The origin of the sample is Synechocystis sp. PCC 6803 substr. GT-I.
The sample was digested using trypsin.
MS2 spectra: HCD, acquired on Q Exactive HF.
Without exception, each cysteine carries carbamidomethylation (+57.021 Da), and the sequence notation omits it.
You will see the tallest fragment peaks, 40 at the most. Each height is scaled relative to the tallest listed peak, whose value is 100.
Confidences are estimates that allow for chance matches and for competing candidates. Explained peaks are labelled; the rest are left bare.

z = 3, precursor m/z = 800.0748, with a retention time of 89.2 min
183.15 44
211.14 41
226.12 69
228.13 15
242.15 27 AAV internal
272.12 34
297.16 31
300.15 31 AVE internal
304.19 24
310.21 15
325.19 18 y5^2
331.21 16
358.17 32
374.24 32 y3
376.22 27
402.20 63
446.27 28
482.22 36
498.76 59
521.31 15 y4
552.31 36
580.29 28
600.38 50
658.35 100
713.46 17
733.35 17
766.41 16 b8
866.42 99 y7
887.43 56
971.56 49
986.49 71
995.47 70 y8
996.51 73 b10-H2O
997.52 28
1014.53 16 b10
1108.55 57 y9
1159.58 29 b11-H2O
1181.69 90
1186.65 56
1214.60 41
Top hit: APVQAAVEFTYLLEGCQFNLK 0.90
Modifications: only the fixed ones
Chemical formula: C110H168N26O32S
Calculated mass: 2397.2039 Da
Precursor mass error: -0.5 ppm
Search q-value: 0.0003
Taxon: Synechocystis sp.
Neutral mass: 2397.203 Da
Residues whose order the peaks leave open: A1-E8, F9-T10, Y11-L12, G15-C16, N19-K21